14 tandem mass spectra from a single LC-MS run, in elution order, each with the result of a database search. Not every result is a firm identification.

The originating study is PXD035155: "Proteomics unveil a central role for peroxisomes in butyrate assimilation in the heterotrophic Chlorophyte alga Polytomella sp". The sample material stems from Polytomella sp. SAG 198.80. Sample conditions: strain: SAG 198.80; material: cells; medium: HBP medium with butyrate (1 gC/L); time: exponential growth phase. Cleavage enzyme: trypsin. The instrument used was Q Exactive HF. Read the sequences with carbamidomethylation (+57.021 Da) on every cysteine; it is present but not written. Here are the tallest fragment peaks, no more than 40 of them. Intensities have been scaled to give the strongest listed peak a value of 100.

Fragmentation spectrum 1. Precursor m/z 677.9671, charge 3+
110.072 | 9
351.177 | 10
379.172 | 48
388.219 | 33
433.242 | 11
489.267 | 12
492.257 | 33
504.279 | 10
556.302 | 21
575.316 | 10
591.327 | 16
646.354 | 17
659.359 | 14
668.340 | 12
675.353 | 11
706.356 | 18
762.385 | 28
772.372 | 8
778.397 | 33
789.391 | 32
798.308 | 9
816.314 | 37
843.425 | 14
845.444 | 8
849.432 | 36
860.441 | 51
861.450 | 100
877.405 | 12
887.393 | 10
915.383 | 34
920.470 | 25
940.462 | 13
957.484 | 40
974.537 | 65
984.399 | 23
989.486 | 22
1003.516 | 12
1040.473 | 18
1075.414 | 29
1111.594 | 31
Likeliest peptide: FTDEHGEVCPANWTP[+15.9949]GAK
How sure: 40%
Other candidates: none
What each peak is:
  388.22 y4
  489.27 y5
  675.35 y6
  789.39 y7
  957.48 y9
  816.31 b7
  915.38 b8
  1075.41 b9
  772.37 y7-NH3
  940.46 y9-NH3
  798.31 b7-H2O
  887.39 a8
  110.07 imm H

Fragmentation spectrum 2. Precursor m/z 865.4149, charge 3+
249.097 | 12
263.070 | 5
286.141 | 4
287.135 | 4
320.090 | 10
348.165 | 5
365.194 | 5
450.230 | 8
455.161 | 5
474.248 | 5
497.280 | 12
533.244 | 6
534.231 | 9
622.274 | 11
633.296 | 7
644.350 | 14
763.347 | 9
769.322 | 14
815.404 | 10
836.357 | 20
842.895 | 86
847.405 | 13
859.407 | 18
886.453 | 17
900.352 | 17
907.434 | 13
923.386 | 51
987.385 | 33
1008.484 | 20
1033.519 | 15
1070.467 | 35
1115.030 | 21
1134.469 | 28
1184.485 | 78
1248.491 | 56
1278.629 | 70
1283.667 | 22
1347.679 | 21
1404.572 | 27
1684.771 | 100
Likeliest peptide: QHVADVMKPGDHGSTFAGNPLVCR via the M+1 peak
How sure: 90%
Other candidates: none
Molecular formula: C110H173N35O34S2
Explained intensity: 44%
Residues whose order the peaks leave open: Q1-V3, A4-K8, P9-H12, G13-T15, G18-N19, P20-R24
What each peak is:
  644.35 y5
  815.40 y7
  886.45 y8
  1033.52 y9
  1278.63 y12
  1684.77 y16
  842.90 y16++
  1115.03 y21++
  365.19 b3
  249.10 b2-NH3
  348.17 b3-NH3
  533.24 b5-H2O
  534.23 b5-NH3
  633.30 b6-NH3
  763.35 b7-H2O
  859.41 precursor-NH3+++

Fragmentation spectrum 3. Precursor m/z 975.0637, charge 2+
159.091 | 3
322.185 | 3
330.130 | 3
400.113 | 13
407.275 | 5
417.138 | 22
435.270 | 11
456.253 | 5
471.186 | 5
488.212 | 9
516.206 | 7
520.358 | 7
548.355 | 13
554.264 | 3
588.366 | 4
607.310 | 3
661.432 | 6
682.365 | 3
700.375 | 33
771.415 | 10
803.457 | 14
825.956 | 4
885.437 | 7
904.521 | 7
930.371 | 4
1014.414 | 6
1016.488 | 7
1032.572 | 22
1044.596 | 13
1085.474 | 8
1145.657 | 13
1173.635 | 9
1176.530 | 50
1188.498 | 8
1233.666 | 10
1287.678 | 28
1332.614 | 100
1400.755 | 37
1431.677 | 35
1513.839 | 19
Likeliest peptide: LLAHLLNEGAISQTQLVK via the M+1 peak
How sure: 99%
Other candidates: none
Molecular formula: C87H150N24O26
Explained intensity: 38%
Residues whose order the peaks leave open: L1-A3, G9-A10, S12-Q13, T14-K18
What each peak is:
  588.37 y5
  803.46 y7
  1044.60 y10
  1173.64 y11
  1287.68 y12
  1400.76 y13
  1513.84 y14
  825.96 y15++
  435.27 b4
  548.36 b5
  661.43 b6
  904.52 b8
  1032.57 b10
  1145.66 b11
  407.28 a4
  520.36 a5
  322.19 int(LAH)

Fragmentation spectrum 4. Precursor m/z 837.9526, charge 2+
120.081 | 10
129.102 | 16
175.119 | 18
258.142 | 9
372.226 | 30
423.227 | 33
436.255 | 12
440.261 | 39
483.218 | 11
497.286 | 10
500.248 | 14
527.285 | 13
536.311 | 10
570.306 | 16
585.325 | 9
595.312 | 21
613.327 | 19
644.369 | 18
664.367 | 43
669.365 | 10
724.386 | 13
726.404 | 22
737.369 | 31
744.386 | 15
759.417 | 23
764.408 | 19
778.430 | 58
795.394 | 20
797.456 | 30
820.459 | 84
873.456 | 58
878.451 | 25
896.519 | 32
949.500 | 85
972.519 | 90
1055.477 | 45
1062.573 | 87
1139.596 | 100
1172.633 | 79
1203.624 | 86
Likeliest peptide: KAN[+0.9840]GQILAVNEIFEK
How sure: 90%
Other candidates: none
Molecular formula: C75H123N19O24
Precursor error: -4.9 ppm
Explained intensity: 40%
Residues whose order the peaks leave open: K1-Q5, N10-E11, F13-K15
What each peak is:
  423.23 y3
  536.31 y4
  878.45 y7
  949.50 y8
  1062.57 y9
  500.25 b5
  613.33 b6
  726.40 b7
  797.46 b8
  896.52 b9
  1139.60 b11
  570.31 b11++
  129.10 y1-H2O
  258.14 y2-H2O
  483.22 b5-NH3
  595.31 b6-H2O
  120.08 imm F

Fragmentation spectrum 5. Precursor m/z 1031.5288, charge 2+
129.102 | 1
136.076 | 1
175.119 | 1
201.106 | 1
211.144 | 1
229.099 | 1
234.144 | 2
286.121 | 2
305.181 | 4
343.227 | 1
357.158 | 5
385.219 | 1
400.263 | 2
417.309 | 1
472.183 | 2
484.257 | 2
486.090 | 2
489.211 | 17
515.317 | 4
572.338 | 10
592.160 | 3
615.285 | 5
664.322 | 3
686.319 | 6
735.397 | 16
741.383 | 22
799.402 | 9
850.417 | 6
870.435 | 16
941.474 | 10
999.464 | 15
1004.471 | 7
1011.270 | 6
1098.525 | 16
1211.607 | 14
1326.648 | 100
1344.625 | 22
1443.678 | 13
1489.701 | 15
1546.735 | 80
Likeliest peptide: LRDQLDEEVLDYGPLASK via the M+1 peak
How sure: 99%
Other candidates: none
Molecular formula: C90H145N23O32
Explained intensity: 73%
Residues whose order the peaks leave open: L1-D3, Q4-D6, P14-L15, S17-K18
What each peak is:
  234.14 y2
  305.18 y3
  515.32 y5
  572.34 y6
  735.40 y7
  850.42 y8
  385.22 b3
  741.38 b6
  870.44 b7
  999.46 b8
  1098.53 b9
  1211.61 b10
  1326.65 b11
  1489.70 b12
  1546.74 b13
  129.10 y1-H2O
  400.26 y4-H2O
  211.14 int(PL)
  136.08 imm Y

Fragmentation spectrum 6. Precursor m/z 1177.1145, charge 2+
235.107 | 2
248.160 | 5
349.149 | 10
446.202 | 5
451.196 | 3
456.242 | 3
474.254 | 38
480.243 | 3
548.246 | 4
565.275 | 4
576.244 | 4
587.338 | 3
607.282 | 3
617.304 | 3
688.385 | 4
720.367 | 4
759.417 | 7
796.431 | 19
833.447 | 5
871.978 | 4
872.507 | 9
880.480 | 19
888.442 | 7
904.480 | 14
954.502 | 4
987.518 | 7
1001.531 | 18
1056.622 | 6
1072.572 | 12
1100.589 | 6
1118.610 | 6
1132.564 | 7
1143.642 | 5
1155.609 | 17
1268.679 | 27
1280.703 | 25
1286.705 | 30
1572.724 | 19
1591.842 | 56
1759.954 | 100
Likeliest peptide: YANPFPAPVDHSALLATLPETK via the M+1 peak
How sure: 99%
Other candidates: none
Molecular formula: C109H166N26O32
Explained intensity: 46%
Residues whose order the peaks leave open: Y1-A2, P6-A7, P8-S12, A13-L14, P19-E20, T21-K22
What each peak is:
  248.16 y2
  474.25 y4
  587.34 y5
  688.39 y6
  759.42 y7
  872.51 y8
  1056.62 y10
  796.43 y15++
  1759.95 y17
  880.48 y17++
  235.11 b2
  349.15 b3
  446.20 b4
  456.24 y4-H2O
  576.24 b5-NH3
  480.24 int(PAPVD)
  607.28 int(PVDHSA)
  617.30 int(PAPVDH)

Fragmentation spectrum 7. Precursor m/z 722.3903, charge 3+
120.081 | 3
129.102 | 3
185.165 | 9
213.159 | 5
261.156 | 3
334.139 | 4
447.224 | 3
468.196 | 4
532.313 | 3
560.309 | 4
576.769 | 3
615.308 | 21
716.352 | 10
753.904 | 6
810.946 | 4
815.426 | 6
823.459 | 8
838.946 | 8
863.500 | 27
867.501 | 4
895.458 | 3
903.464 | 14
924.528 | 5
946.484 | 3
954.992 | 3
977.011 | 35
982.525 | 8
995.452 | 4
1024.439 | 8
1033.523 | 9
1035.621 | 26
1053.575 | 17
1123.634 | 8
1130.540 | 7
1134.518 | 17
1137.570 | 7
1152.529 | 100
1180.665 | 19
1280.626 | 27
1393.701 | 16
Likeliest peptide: unassigned

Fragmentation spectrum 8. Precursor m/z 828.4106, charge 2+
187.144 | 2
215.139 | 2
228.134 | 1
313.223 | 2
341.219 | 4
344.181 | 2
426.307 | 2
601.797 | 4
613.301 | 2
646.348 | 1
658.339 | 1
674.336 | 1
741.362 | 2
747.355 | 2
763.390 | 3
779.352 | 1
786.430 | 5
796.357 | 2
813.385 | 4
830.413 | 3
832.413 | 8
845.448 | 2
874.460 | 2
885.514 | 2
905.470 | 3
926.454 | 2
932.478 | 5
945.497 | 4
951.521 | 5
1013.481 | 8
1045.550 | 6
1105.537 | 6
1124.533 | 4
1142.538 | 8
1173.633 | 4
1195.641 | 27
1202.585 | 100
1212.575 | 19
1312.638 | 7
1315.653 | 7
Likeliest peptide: TLEVAESIW[+31.9898]AETFK
How sure: 35%
Other candidates: none
What each peak is:
  813.39 y6
  926.45 y7
  1013.48 y8
  1142.54 y9
  1312.64 y11
  215.14 b2
  344.18 b3
  796.36 y6-NH3
  1124.53 y9-H2O
  187.14 a2

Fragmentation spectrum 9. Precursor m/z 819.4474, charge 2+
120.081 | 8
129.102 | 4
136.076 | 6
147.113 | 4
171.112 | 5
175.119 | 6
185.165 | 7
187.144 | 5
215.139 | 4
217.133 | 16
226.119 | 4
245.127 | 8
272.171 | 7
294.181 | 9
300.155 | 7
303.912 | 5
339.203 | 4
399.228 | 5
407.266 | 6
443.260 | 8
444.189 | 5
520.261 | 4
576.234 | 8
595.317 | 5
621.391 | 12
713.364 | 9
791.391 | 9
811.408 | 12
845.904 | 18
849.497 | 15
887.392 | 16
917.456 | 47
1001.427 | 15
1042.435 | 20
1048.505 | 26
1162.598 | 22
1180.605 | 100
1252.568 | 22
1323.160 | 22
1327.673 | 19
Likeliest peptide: IVPFSEDEVTLIFK via the M+1 peak
How sure: 99%
Other candidates: none
Molecular formula: C78H121N15O23
Explained intensity: 38%
Residues whose order the peaks leave open: I1-P3, S5-D7, E8-V9, T10-L11
What each peak is:
  147.11 y1
  294.18 y2
  407.27 y3
  621.39 y5
  849.50 y7
  1180.61 y10
  1327.67 y11
  129.10 y1-H2O
  1162.60 y10-H2O
  185.17 a2
  120.08 imm F

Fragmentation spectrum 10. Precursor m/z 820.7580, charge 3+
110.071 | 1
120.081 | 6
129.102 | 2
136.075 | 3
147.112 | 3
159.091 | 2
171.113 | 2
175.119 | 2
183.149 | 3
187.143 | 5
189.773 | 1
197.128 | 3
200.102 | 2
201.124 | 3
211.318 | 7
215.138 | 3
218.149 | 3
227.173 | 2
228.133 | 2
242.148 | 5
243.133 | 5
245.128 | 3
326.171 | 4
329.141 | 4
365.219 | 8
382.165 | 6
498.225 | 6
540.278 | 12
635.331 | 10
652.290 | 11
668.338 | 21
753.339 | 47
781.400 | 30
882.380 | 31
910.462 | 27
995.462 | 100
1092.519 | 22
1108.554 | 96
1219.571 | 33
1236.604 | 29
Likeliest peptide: PNTVQQIEAQIQILETGDDFAK via the M+2 peak
How sure: 98%
Other candidates: none
Molecular formula: C107H172N28O38
Explained intensity: 84%
Residues whose order the peaks leave open: P1-Q5, I7-E8, A9-I11, G17-D19
What each peak is:
  147.11 y1
  218.15 y2
  365.22 y3
  652.29 y6
  753.34 y7
  882.38 y8
  995.46 y9
  1108.55 y10
  1236.60 y11
  540.28 b5
  668.34 b6
  910.46 b8
  129.10 y1-H2O
  201.12 y2-NH3
  1219.57 y11-NH3
  1092.52 b10-NH3
  200.10 int(AQ)
  215.14 int(IE-CO)
  227.17 int(IL)
  228.13 int(VQ)
  242.15 int(QI)
  243.13 int(IE)
  120.08 imm F

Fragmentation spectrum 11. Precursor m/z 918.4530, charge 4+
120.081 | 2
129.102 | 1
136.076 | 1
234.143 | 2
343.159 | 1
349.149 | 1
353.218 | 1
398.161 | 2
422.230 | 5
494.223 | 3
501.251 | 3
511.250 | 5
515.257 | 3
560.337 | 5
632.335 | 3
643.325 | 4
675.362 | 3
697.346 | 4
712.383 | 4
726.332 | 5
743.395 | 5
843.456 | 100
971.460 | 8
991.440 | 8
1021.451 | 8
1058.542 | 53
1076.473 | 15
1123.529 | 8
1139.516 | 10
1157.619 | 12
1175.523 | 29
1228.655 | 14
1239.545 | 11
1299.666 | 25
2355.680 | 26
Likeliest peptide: SECSKGEQLGVSFGAGYIAGVLCAAVSQPADNLVSK via the M+1 peak
How sure: 90%
Other candidates: none
Molecular formula: C157H253N43O54S2
Explained intensity: 75%
Residues whose order the peaks leave open: S1-G10, S12-A19, G20-C23, S27-Q28, P29-A30, N32-V34, S35-K36
What each peak is:
  234.14 y2
  560.34 y5
  675.36 y6
  843.46 y8
  422.23 y8++
  1058.54 y10
  1157.62 y11
  1228.66 y12
  1299.67 y13
  1076.47 b10
  1175.52 b11
  971.46 b19++
  129.10 y1-H2O
  991.44 b20-NH3++
  343.16 int(DNL)
  349.15 int(GAGY)
  398.16 int(PADN)
  511.25 int(PADNL)
  120.08 imm F
  136.08 imm Y

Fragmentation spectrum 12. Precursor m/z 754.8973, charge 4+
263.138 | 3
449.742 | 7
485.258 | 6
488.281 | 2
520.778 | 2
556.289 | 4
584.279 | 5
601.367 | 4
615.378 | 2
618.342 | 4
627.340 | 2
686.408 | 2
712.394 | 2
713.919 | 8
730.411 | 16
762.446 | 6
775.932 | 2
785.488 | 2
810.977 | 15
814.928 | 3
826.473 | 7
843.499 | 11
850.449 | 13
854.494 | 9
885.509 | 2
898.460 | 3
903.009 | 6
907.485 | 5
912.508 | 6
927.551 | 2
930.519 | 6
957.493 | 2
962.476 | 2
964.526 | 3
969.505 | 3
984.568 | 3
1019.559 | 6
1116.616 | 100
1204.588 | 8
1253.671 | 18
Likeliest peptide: KPVYIEISCNIADLFHPSFVRPAVPF
How sure: 99%
Other candidates: none
Molecular formula: C143H214N34O36S
Precursor error: -2.6 ppm
Explained intensity: 68%
Residues whose order the peaks leave open: K1-Y4, C9-N10, D13-F15, S18-V24, P25-F26
What each peak is:
  263.14 y2
  1019.56 y9
  1116.62 y10
  1253.67 y11
  627.34 y11++
  814.93 y14++
  850.45 y15++
  488.28 b4
  601.37 b5
  730.41 b6
  843.50 b7
  930.52 b8
  1204.59 b10
  618.34 y11-H2O++
  712.39 b6-H2O
  826.47 b7-NH3
  912.51 b8-H2O

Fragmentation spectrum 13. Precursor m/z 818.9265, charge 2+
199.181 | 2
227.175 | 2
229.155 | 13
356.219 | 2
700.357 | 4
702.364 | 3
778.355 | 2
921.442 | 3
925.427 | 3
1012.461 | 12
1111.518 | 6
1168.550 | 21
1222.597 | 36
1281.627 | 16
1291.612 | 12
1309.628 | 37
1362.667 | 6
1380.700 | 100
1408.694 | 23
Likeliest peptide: LLELGVSFPEDSVPL with a sodium ion in place of a proton (+21.982 Da); the site is not settled
How sure: 90%
Other candidates: none
What each peak is:
  229.16 y2
  778.36 y7
  925.43 y8
  1012.46 y9
  1111.52 y10
  1168.55 y11
  1281.63 y12
  227.18 b2
  356.22 b3
  1222.60 b11
  1309.63 b12
  1408.69 b13
  1291.61 b12-H2O
  199.18 a2
  1380.70 a13

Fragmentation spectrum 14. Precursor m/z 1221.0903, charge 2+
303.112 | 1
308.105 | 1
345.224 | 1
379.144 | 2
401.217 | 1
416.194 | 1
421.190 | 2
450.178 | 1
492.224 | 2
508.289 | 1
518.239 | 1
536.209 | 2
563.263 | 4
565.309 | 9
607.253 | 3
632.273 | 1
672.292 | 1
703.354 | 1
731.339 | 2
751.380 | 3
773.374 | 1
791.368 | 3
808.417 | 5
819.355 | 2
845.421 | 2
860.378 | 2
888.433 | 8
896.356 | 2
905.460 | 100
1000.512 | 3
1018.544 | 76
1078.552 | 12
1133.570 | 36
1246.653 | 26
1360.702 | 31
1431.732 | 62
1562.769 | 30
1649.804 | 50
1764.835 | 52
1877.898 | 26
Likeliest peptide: LAACFLDSMANLDLPGWGYGIR via the M+1 peak
How sure: 99%
Other candidates: none
Molecular formula: C110H166N28O31S2
Explained intensity: 94%
Residues whose order the peaks leave open: L1-C4, G20-R22
What each peak is:
  345.22 y3
  508.29 y4
  565.31 y5
  751.38 y6
  808.42 y7
  905.46 y8
  1018.54 y9
  1133.57 y10
  1246.65 y11
  1360.70 y12
  1431.73 y13
  1562.77 y14
  1649.80 y15
  1764.84 y16
  1877.90 y17
  416.19 b4
  563.26 b5
  791.37 b7
  888.43 y8-NH3
  303.11 int(AAC)
  308.11 int(CF)
  379.14 int(ACF)
  421.19 int(CFL)
  450.18 int(AACF)
  492.22 int(ACFL)